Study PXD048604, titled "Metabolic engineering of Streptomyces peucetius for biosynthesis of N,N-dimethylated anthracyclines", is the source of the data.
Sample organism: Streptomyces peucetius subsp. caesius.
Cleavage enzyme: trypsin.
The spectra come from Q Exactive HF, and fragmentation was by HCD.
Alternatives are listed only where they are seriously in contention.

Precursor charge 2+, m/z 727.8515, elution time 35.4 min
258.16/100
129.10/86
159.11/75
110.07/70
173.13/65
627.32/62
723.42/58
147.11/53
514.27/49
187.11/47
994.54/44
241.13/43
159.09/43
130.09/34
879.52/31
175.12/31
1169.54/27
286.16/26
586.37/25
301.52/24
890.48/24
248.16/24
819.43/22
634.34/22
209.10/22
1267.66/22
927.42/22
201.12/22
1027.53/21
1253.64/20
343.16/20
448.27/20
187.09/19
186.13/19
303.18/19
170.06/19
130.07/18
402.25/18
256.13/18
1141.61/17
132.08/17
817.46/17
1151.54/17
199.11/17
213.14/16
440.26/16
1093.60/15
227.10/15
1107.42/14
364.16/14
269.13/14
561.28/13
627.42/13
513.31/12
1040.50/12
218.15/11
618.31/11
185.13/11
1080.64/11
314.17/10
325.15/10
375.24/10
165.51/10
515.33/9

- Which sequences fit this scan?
  WVEIDNHDDLAK
Conf.: confident

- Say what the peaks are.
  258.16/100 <a2>
129.10/86 <y1-18>
159.11/75 <unassigned>
110.07/70 <immonium H>
173.13/65 <unassigned>
627.32/62 <unassigned>
723.42/58 <unassigned>
147.11/53 <y1>
514.27/49 <unassigned>
187.11/47 <unassigned>
994.54/44 <unassigned>
241.13/43 <unassigned>
159.09/43 <immonium W>
130.09/34 <y1-17>
879.52/31 <unassigned>
175.12/31 <unassigned>
1169.54/27 <y10>
286.16/26 <b2>
586.37/25 <unassigned>
301.52/24 <unassigned>
890.48/24 <unassigned>
248.16/24 <unassigned>
819.43/22 <unassigned>
634.34/22 <unassigned>
209.10/22 <unassigned>
1267.66/22 <unassigned>
927.42/22 <y8>
201.12/22 <y2-17>
1027.53/21 <unassigned>
1253.64/20 <unassigned>
343.16/20 <IDN internal>
448.27/20 <unassigned>
187.09/19 <unassigned>
186.13/19 <unassigned>
303.18/19 <unassigned>
170.06/19 <unassigned>
130.07/18 <unassigned>
402.25/18 <unassigned>
256.13/18 <unassigned>
1141.61/17 <unassigned>
132.08/17 <unassigned>
817.46/17 <unassigned>
1151.54/17 <y10-18>
199.11/17 <unassigned>
213.14/16 <unassigned>
440.26/16 <unassigned>
1093.60/15 <unassigned>
227.10/15 <unassigned>
1107.42/14 <unassigned>
364.16/14 <unassigned>
269.13/14 <unassigned>
561.28/13 <y5>
627.42/13 <unassigned>
513.31/12 <unassigned>
1040.50/12 <y9>
218.15/11 <y2>
618.31/11 <unassigned>
185.13/11 <unassigned>
1080.64/11 <unassigned>
314.17/10 <unassigned>
325.15/10 <unassigned>
375.24/10 <unassigned>
165.51/10 <unassigned>
515.33/9 <unassigned>

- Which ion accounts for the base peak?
  Peak m/z 258.16 -> a2: the first 2 residues (WV), charge 1+, minus CO.

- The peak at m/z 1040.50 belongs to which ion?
  That's y9 at m/z 1040.50, in other words the last 9 residues (IDNHDDLAK), charge 1+.